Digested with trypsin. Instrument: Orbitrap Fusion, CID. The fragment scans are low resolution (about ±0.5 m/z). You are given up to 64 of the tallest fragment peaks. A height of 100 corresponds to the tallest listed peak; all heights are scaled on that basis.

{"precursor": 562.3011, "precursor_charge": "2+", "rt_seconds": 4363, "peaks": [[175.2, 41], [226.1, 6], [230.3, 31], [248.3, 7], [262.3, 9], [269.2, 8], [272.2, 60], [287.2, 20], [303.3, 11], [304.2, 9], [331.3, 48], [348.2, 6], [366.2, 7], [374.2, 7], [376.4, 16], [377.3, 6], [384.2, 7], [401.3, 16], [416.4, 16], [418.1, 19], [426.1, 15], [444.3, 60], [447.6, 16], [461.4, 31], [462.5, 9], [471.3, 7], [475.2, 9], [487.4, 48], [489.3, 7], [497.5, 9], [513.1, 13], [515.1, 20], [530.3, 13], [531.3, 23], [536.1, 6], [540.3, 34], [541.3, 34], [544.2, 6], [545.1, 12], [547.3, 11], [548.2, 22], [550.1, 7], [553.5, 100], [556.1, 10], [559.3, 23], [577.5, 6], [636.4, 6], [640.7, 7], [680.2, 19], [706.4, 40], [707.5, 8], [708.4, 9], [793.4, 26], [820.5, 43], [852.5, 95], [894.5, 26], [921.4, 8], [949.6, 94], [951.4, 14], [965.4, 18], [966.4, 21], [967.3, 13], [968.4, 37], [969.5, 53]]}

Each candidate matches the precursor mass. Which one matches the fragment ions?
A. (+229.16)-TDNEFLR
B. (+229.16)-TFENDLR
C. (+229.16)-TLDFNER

C

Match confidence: 99%
Peak annotations: precursor-H2O 2+ at 553.5, b6 at 949.6, b2 at 444.3, b1 at 331.3, b5 at 820.5, y1 at 175.2, b4 at 706.4, b3-H2O at 541.3, y6 at 793.4, b3 at 559.3, a3 at 531.3, y4-NH3 at 548.2, y2-NH3 at 287.2, y5 at 680.2, y3 at 418.1, y3-NH3 at 401.3, a2 at 416.4, b2-H2O at 426.1, y4-H2O at 547.3, a1 at 303.3, b4 isotope at 707.5